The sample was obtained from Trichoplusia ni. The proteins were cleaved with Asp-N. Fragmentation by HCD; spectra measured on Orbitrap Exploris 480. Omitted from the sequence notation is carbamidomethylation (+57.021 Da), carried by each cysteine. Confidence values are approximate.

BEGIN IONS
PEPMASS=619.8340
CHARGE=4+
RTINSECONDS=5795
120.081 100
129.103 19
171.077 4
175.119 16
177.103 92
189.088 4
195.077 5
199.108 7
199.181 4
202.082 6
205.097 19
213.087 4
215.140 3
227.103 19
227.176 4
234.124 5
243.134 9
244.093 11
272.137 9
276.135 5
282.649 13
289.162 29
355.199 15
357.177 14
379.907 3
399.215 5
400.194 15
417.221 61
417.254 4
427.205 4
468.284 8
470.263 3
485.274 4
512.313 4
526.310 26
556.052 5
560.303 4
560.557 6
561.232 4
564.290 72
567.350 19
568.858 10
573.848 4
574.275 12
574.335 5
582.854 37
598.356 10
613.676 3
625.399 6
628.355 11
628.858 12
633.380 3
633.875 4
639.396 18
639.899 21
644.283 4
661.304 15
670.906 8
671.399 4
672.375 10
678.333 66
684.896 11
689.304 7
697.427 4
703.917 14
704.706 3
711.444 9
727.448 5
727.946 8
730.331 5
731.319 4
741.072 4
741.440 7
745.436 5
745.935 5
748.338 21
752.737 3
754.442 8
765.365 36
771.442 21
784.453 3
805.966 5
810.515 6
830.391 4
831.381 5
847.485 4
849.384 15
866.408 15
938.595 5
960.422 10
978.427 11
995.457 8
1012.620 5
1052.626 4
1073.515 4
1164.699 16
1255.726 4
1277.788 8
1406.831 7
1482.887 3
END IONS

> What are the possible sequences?
GFPEKIVKLNELLETSNFQNR
P(correct): 99%

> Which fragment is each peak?
  120.081 F immonium
  171.077 internal TS-18
  175.119 y1
  177.103 a2
  189.088 internal TS
  199.108 internal PE-28
  199.181 internal LL-28
  202.082 internal SN
  205.097 b2
  215.140 internal EL-28
  227.103 internal PE
  227.176 internal LL
  243.134 internal EL
  244.093 internal NE
  272.137 y2-17
  276.135 internal FQ
  282.649 y4^2
  289.162 y2
  355.199 internal PEK
  357.177 internal LNE
  400.194 y3-17
  417.221 y3
  468.284 internal PEKI
  470.263 internal LNEL
  485.274 internal KLNE
  564.290 y4
  567.350 internal PEKIV
  628.355 b11^2
  628.858 b11^2 M+1
  661.304 y5-17
  672.375 b6
  678.333 y5
  684.896 b12^2
  741.440 b13^2
  748.338 y6-17
  765.365 y6
  771.442 b7
  805.966 b14^2
  847.485 b15-18^2
  849.384 y7-17
  866.408 y7
  978.427 y8-17
  995.457 y8
  1012.620 b9

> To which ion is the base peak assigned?
Ion F immonium is the peak at m/z 120.081: the immonium ion of phenylalanine.

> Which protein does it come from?
Proteasome activator complex subunit 3 isoform X1 (LOC113498463, A0A7E5W0X8), residues 32 to 52.

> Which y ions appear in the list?
y1, y2, y3, y4, y5, y6, y7 and y8.

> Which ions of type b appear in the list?
b2, b6, b7, b9, b11, b12, b13 and b14.